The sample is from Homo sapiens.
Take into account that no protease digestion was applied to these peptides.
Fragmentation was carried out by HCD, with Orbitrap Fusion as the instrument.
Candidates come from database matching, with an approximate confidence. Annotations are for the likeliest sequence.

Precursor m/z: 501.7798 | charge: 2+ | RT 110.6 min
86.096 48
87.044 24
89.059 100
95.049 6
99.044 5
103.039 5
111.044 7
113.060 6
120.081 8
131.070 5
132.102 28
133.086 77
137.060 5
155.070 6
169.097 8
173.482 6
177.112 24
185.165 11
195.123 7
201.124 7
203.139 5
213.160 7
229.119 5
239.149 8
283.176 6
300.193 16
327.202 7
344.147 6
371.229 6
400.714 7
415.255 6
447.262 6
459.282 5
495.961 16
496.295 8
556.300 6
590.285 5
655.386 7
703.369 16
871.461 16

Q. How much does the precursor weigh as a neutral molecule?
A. 1001.545 Da, where the mass equals 2 times (m/z − 1.00728).

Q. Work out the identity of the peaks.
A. 132.102 = y1 +L | 203.139 = y2 +A | 300.193 = y3 +P | 447.262 = y4 +F | 213.160 = b2 +VL | 556.300 = b5 +DLD | 703.369 = b6 +F | 871.461 = b8 +PA | 185.165 = a2 | 344.147 = int(DLD) | 86.096 = imm L/I | 120.081 = imm F

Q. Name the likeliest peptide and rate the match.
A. VLDLDFPAL (confidence 99%)

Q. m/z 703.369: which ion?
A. The peak at m/z 703.369 is the ion b6, which here means the first 6 residues (VLDLDF), charge 1+.

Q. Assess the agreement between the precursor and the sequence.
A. The theoretical value, m/z 501.7790, yields a relative error of +1.7 ppm.

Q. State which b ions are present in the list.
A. b2, b5, b6 and b8.

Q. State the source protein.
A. Rho-associated protein kinase 2 (ROCK2, O75116), residues 54 to 62.